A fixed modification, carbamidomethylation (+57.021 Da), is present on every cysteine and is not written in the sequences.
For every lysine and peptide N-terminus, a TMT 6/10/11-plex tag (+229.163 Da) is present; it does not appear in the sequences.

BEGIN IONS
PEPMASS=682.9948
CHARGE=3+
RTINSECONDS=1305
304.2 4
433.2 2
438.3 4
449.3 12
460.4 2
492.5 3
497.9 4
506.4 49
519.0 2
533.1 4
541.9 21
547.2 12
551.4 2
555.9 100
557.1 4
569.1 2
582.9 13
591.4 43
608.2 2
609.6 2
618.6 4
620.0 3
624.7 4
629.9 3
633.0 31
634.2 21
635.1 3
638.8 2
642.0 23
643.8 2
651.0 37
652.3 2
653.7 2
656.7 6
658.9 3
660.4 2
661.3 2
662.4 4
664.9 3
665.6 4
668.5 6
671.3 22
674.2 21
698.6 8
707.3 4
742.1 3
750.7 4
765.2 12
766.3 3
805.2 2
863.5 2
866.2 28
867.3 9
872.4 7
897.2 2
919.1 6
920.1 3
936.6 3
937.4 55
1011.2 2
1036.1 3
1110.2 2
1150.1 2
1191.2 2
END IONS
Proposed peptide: AHLGSSDNVATMSNEER
Estimated probability: 99%
Precursor mass error: -0.7 ppm
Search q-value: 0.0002
Protein match: Soluble lamin-associated protein of 75 kDa (FAM169A, Q9Y6X4)
Residues: 522-538
Protein's organism: Homo sapiens
Neutral mass: 2045.963 Da
Marked peaks: 304.2 y2 | 433.2 y3 | 438.3 b2 | 449.3 b7^2 | 506.4 b8^2 | 547.2 y4 | 551.4 b3 | 555.9 b9^2 | 582.9 y16^3 or b10-NH3^2 | 591.4 b10^2 | 633.0 y11^2 or b11-H2O^2 | 634.2 y5 | 635.1 y5+i | 642.0 b11^2 | 698.6 b12-H2O^2 | 707.3 b12^2 | 765.2 y6 | 766.3 y6+i | 866.2 y7 | 867.3 y7+i | 872.4 b15^2 | 937.4 y8

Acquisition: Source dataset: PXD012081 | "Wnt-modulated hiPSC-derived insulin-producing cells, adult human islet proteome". Sampled organism(s): Homo sapiens. The sample: run type: fraction series; material: hiPSC-derived pancreatic endocrine cells and adult pancreatic islets (mixed in TMT pool); extract: basic pH reversed-phase peptide fraction. The digesting enzyme was trypsin. Acquisition: CID on Orbitrap Fusion. Fragment masses are of low resolution, good to about 0.5 m/z.